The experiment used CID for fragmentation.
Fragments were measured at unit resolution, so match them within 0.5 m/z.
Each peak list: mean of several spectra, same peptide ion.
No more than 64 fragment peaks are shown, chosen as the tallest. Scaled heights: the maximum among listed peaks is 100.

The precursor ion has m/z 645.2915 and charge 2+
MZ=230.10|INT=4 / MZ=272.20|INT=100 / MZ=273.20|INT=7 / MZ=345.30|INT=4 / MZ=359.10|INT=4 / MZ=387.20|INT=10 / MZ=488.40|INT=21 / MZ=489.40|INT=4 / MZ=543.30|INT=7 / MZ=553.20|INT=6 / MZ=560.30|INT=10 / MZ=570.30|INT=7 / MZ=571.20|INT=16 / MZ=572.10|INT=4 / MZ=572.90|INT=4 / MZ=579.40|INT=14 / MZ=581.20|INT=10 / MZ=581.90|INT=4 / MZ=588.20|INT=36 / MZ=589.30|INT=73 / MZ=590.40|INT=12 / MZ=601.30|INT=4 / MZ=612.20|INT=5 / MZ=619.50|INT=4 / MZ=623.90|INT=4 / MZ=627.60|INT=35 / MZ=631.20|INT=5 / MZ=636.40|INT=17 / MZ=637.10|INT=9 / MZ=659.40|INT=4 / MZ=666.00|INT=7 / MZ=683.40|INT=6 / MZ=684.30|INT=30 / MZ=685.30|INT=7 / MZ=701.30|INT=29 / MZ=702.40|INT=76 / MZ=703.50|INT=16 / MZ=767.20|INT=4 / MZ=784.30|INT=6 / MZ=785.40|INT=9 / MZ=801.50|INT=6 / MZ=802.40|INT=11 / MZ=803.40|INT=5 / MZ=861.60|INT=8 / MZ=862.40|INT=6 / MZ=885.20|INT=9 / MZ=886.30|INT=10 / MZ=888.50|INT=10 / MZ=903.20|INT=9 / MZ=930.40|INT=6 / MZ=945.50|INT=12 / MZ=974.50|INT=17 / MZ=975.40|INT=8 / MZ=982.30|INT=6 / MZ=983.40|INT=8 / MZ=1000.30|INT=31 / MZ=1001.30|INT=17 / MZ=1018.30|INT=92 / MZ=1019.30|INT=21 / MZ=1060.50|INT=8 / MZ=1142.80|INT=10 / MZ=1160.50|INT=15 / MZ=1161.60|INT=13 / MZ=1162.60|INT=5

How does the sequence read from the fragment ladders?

Precursor m/z 645.2915, charge 2+, neutral mass 1288.568 Da.

From a start of water plus a proton (19.018), the y ions read from the C-terminal end:
y2 272.20: +253.18 = a gap, perhaps P + R
y3 387.20: +115.00 = D
y4 488.40: +101.20 = T
y5 589.30: +100.90 = T
y6 702.40: +113.10 = L/I
y7 888.50: +186.10 = W
y8 945.50: +57.00 = G
y9 1060.50: +115.00 = D
Subtract the last y ion from the whole peptide (MH+): 229.08 = a gap, perhaps D + N, or K/Q + T

b ladder, starting at 1.007 for a proton, read from the N-terminus:
b2 230.10: +229.09 = a gap, perhaps D + N, or K/Q + T
b? 588.20: +358.10 = an unresolved gap
b? 701.30: +113.10 = L/I
b? 802.40: +101.10 = T
b? 1018.30: +215.90 = a gap, perhaps C + L/I, or D + T, or E + S
From the last b ion to the whole peptide (MH+, less water): 253.27 = a gap, perhaps P + R

Combined: [229.09]DGWLTTD[253.18]. These steps give only the mass of each gap. Mass does not tell L from I, so L stands for either.

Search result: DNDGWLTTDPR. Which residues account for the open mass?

229.09 = DN (calculated 229.070)
253.18 = PR (calculated 253.154)
Peptide mass: 1288.568 Da (calculated).

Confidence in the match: almost certain
Peaks accounted for:
y2 272.20
y3 387.20
y4 488.40
y5 589.30
y6 702.40
y7 888.50
y8 945.50
y9 1060.50
b2 230.10
b5 588.20
b6 701.30
b7 802.40
b9 1018.30
b5-H2O 570.30
b5-NH3 571.20
b6-H2O 683.40
b6-NH3 684.30
b7-H2O 784.30
b7-NH3 785.40
b8-NH3 886.30
parent-H2O++ 636.40
y4 isotope 489.40
b5-NH3 isotope 572.10
y5 isotope 590.40
y6 isotope 703.50
b7 isotope 803.40
b9 isotope 1019.30